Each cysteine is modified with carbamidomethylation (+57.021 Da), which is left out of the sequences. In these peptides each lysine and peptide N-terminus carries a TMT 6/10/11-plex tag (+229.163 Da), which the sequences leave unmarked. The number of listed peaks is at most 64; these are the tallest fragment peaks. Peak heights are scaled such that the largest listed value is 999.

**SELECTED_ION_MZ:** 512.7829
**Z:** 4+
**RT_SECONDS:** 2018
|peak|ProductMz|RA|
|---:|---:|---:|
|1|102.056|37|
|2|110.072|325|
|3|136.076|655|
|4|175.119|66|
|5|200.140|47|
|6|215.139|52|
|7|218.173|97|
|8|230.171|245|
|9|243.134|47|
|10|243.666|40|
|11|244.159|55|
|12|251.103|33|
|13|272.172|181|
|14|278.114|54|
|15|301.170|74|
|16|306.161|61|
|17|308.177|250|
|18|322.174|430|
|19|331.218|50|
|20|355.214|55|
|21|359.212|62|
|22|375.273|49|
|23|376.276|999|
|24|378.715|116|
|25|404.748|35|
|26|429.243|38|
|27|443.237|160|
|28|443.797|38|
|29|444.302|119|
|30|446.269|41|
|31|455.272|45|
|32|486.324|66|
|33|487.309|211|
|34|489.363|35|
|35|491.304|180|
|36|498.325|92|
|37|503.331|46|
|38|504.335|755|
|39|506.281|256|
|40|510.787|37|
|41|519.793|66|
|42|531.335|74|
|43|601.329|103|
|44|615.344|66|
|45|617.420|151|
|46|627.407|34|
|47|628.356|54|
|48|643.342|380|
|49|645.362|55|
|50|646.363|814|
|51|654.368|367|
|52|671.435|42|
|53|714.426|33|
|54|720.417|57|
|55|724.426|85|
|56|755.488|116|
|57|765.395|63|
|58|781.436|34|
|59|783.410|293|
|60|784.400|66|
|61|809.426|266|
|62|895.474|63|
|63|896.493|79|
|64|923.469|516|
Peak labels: y1 376.276, y2 489.363, b1 331.218, b5 2+ 355.214, b6 2+ 404.748, b7 2+ 455.272, b8 2+ 519.793, b9 2+ 601.329, b7-H2O 2+ 446.269, b8-H2O 2+ 510.787, imm. E 102.056, imm. H 110.072, imm. Y 136.076, tag ion 230.171
Candidates:
#1 TAGLHVTEYEDNLK [high]
Formula: C85[13C]8H148N20[15N]2O29
Monoisotopic mass: 2047.0992 Da
Share of listed intensity explained: 27%
Backbone bonds with an ion: 8 of 13
Source protein: Electron transfer flavoprotein-ubiquinone oxidoreductase, mitochondrial (Etfdh, Q6UPE1)
Protein positions: 426-439
Protein's organism: Rattus norvegicus
Neutral mass: 2047.102 Da
Likely also present: EFHLEYDK (3+, m/z 513.61): y2 491.304, b2 506.281, b3 643.342, y3 654.368, y4 783.410, y5 896.493

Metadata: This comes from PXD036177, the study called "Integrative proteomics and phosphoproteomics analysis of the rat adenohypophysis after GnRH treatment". Source organism: Rattus norvegicus. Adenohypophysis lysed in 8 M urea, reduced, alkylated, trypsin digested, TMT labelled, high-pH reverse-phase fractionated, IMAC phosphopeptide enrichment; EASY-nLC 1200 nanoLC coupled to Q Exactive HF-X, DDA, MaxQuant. Experimental condition: material: adenohypophysis; multiplexed conditions: negative control and GnRH (gonadorelin) treated. The sample was digested using trypsin. These are HCD spectra.